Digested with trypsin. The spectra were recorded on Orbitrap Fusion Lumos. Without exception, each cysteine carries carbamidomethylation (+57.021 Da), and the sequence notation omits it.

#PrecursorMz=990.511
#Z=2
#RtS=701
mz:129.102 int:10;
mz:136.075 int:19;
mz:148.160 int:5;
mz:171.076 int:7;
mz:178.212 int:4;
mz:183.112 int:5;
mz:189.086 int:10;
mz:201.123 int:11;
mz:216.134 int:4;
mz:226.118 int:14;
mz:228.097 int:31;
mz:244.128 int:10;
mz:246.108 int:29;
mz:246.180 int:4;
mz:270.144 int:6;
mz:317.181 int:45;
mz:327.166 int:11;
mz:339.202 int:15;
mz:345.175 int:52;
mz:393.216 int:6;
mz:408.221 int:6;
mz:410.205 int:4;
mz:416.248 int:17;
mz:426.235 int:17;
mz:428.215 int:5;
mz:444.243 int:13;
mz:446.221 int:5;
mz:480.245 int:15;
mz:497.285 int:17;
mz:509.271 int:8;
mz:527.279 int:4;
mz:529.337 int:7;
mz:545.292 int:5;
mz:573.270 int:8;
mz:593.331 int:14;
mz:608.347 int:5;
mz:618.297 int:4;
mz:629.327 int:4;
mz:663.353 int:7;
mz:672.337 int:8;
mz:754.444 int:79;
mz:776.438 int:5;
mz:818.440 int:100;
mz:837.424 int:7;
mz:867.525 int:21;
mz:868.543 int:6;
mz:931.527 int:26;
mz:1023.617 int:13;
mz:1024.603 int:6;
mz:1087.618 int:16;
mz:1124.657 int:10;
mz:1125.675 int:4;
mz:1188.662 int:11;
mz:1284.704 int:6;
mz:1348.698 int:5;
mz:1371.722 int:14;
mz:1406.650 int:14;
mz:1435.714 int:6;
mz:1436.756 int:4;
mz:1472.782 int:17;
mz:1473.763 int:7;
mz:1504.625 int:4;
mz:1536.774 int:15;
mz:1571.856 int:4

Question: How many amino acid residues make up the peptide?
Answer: Number of residues: 19.

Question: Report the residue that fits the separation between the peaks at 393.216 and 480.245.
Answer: That is a gap of 87.029, so it matches serine (S) (residue mass 87.032).

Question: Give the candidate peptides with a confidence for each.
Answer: TSGVVTSCTGVLPQLSM(ox)VK - firm

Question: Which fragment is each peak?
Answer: 129.102 -> y1-H2O+; 171.076 -> b2-H2O+; 183.112 -> VT-H2O internal; 189.086 -> b2+; 201.123 -> VT internal; 226.118 -> PQ internal; 228.097 -> b3-H2O+; 244.128 -> SGV internal; 246.108 -> b3+; 246.180 -> y2+; 317.181 -> a4+; 327.166 -> b4-H2O+; 339.202 -> LPQ internal; 345.175 -> b4+; 393.216 -> y3+; 416.248 -> a5+; 426.235 -> b5-H2O+; 444.243 -> b5+; 480.245 -> y4+; 527.279 -> b6-H2O+; 545.292 -> b6+; 573.270 -> PQLSM(ox) internal; 593.331 -> y5+; 672.337 -> PQLSM(ox)V internal; 754.444 -> y7-CH4SO+; 818.440 -> y7+; 867.525 -> y8-CH4SO+; 931.527 -> y8+; 1023.617 -> y10-CH4SO+; 1087.618 -> y10+; 1124.657 -> y11-CH4SO+; 1188.662 -> y11+; 1348.698 -> y12+; 1371.722 -> y13-CH4SO+; 1435.714 -> y13+; 1472.782 -> y14-CH4SO+; 1536.774 -> y14+

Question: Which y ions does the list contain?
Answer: y2, y3, y4, y5, y7, y8, y10, y11, y12, y13 and y14.

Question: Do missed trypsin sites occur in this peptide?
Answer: Missed sites: 0.

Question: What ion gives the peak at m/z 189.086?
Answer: The peak at m/z 189.086 is the ion b2+, which here means the first 2 residues (TS), charge 1+.